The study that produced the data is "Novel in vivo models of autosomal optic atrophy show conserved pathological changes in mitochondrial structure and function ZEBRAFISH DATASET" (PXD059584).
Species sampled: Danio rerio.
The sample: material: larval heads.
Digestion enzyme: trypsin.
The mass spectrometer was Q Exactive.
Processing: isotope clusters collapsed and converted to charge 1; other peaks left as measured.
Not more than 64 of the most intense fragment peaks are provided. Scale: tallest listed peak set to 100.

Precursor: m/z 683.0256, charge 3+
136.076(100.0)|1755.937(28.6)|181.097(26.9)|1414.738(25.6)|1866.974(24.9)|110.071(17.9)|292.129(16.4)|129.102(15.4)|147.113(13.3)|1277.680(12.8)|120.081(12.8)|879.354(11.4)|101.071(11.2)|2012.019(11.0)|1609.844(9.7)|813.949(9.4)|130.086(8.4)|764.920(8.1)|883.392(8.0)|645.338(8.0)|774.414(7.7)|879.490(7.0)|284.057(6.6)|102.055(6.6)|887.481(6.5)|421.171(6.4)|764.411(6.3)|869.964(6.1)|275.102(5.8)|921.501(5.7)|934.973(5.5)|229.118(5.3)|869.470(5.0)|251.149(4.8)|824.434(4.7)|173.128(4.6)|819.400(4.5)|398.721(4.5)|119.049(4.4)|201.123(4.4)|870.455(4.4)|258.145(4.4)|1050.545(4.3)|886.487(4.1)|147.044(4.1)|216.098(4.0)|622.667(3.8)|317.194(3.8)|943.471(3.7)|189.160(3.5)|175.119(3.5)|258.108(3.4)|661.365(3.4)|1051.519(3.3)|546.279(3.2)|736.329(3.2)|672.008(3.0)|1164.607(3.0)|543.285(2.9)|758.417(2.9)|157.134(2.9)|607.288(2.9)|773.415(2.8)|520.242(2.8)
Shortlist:
  YQEVIHNLEFTRELQK (very strong, 99%)
Modifications: none | Formula: C92H143N25O28 | Calculated monoisotopic mass: 2046.0534 Da | Cleavages seen: 8 of 15 | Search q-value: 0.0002
Peak identities:
| m/z | ion |
|---|---|
| 147.11 | y1 |
| 921.50 | y7 |
| 1050.55 | y8 |
| 1277.68 | y10 |
| 1414.74 | y11 |
| 764.41 | y12++ |
| 813.95 | y13++ |
| 1755.94 | y14 |
| 292.13 | b2 |
| 421.17 | b3 |
| 520.24 | b4 |
| 129.10 | y1-H2O |
| 130.09 | y1-NH3 |
| 258.15 | y2-NH3 |
| 1609.84 | y13-NH3 |
| 869.47 | y14-H2O++ |
| 869.96 | y14-NH3++ |
| 1866.97 | y15-NH3 |
| 275.10 | b2-NH3 |
| 201.12 | internal EV-CO |
| 229.12 | internal EV |
| 251.15 | internal IH |
| 258.11 | internal QE |
| 101.07 | imm. Q |
| 102.06 | imm. E |
| 110.07 | imm. H |
| 120.08 | imm. F |
| 136.08 | imm. Y |